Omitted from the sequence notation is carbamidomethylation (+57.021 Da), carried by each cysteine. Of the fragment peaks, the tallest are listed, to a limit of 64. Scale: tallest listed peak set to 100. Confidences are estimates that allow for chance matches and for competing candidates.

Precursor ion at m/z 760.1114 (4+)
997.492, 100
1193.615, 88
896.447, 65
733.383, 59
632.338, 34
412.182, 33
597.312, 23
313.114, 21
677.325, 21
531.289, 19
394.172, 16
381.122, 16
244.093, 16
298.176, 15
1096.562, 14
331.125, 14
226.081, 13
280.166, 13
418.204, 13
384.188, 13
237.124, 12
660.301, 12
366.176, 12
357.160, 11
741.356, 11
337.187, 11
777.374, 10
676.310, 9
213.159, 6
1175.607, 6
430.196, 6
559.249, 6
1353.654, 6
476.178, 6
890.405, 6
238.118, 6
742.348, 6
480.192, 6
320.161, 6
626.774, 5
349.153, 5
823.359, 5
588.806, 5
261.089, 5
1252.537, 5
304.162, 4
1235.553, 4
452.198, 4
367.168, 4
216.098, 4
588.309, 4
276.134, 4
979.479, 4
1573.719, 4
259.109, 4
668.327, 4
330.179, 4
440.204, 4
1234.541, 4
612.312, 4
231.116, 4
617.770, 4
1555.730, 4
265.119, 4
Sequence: ENSVFTVMENTLVGYCPVTYTTLNER (confidence 0.99)
Mods: only the fixed ones | Formula: C132H205N33O45S2 | Monoisotopic mass: 3036.4209 Da | Share of listed intensity explained: 84% | Cleavages seen: 15 of 25 | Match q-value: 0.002 | Protein: Vitellogenin (NEMVEDRAFT_v1g205229, A7S177) | Measured neutral mass: 3036.416 Da
Fragment assignments:
997.492, 100 <y8>
1193.615, 88 <y10>
896.447, 65 <y7>
733.383, 59 <y6>
632.338, 34 <y5>
412.182, 33 <b4-H2O>
597.312, 23 <y10^2>
313.114, 21 <b3-H2O>
677.325, 21 <y11^2>
531.289, 19 <y4>
394.172, 16 <n/a>
381.122, 16 <int GYC>
244.093, 16 <b2>
298.176, 15 <int PVT>
1096.562, 14 <y9>
331.125, 14 <b3>
226.081, 13 <b2-H2O>
280.166, 13 <int PVT-H2O>
418.204, 13 <y3>
384.188, 13 <n/a>
237.124, 12 <int TY-CO>
660.301, 12 <b6-H2O>
366.176, 12 <n/a>
357.160, 11 <int CPV>
741.356, 11 <n/a>
337.187, 11 <n/a>
777.374, 10 <b7>
676.310, 9 <n/a>
213.159, 6 <int LV>
1175.607, 6 <y10-H2O>
430.196, 6 <b4>
559.249, 6 <b5-H2O>
1353.654, 6 <y11>
476.178, 6 <int MENT>
890.405, 6 <b8-H2O>
238.118, 6 <n/a>
742.348, 6 <n/a>
480.192, 6 <int VGYC>
320.161, 6 <int VGY>
626.774, 5 <n/a>
349.153, 5 <n/a>
823.359, 5 <n/a>
588.806, 5 <y10-H2O^2 13C>
261.089, 5 <int ME>
1252.537, 5 <n/a>
304.162, 4 <y2>
1235.553, 4 <b11-H2O 13C>
452.198, 4 <n/a>
367.168, 4 <n/a>
216.098, 4 <a2>
588.309, 4 <y10-H2O^2>
276.134, 4 <n/a>
979.479, 4 <y8-H2O>
1573.719, 4 <y13>
259.109, 4 <n/a>
668.327, 4 <y11-H2O^2>
330.179, 4 <n/a>
440.204, 4 <n/a>
1234.541, 4 <b11-H2O>
612.312, 4 <n/a>
231.116, 4 <int VM>
617.770, 4 <n/a>
1555.730, 4 <y13-H2O>
265.119, 4 <int TY>

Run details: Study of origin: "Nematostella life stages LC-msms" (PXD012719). Species of origin: Nematostella vectensis. The protease used was trypsin. The mass spectrometer used was Q Exactive, with HCD as the fragmentation method.